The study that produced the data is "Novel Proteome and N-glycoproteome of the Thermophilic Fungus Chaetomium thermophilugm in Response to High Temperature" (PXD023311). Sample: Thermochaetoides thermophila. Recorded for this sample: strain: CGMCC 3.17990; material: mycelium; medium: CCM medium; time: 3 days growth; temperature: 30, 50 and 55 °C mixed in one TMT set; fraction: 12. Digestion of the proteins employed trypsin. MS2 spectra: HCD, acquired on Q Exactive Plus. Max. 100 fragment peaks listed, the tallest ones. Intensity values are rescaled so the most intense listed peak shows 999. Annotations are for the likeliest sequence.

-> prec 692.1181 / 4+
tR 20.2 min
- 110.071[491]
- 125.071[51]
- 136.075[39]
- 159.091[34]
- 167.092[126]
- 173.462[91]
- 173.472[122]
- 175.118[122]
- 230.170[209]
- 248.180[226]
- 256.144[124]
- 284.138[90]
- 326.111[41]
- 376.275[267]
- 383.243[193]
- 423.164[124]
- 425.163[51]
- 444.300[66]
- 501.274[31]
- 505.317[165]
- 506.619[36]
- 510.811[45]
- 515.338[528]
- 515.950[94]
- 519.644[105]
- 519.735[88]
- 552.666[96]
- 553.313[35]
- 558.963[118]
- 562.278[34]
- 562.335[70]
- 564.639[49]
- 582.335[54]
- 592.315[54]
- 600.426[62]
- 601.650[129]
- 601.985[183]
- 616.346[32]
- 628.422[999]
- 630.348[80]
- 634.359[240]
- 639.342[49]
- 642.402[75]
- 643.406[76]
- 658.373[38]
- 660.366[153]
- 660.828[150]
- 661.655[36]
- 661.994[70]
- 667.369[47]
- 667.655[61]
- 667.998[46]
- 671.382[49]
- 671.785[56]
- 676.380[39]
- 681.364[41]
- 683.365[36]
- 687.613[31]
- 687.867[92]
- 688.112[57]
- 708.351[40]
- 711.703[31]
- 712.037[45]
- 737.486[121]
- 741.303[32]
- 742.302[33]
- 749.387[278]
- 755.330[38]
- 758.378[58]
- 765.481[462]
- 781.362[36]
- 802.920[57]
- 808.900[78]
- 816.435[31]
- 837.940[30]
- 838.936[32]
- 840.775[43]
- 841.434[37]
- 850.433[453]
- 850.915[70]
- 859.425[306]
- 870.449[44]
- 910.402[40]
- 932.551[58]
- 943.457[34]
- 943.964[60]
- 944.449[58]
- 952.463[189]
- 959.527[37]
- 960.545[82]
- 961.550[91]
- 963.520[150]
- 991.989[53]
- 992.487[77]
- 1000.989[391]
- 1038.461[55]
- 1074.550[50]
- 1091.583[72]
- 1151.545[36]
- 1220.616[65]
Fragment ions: imm H = 110.071, imm W = 159.091, intact tag = 230.170, int PW-CO = 256.144, int PW = 284.138, y1 = 376.275, b5++ = 383.243, b2 = 444.300, y2 = 505.317, b3 = 515.338, b11+++ = 515.950, b12+++ = 558.963, a4 = 600.426, b13+++ = 601.650, b13+++ iso1 = 601.985, y3-H2O = 616.346, b4 = 628.422, y3 = 634.359, b14+++ = 639.342, b10-H2O++ = 667.369, b10++ = 676.380, precursor-H2O++++ = 687.613, precursor-H2O++++ iso1 = 687.867, precursor-H2O++++ iso2 = 688.112, a5 = 737.486, y4 = 749.387, y10++ = 758.378, b5 = 765.481, int PWTTTH(+57.02) = 781.362, y11++ = 808.900, b12++ = 837.940, y5 = 850.433, y12-NH3++ = 850.915, y12++ = 859.425, y13-H2O++ = 943.457, y13-H2O++ iso1 = 943.964, y13++ = 952.463, y6 = 963.520, y14-H2O++ = 991.989, y14-H2O++ iso1 = 992.487, y14++ = 1000.989, y7-NH3 = 1074.550, y7 = 1091.583, y8 = 1220.616
Putative IDs:
1. (+229.16)-TLAIHPWTTTH(+57.02)EQLTDEEK(+229.16), probability 0.85
Calculated monoisotopic mass: 2764.4438 Da
Mass error: -0.2 ppm
Bonds covered: 17 of 18
Neutral mass: 2764.443 Da
Residues whose order the peaks leave open: T1-L2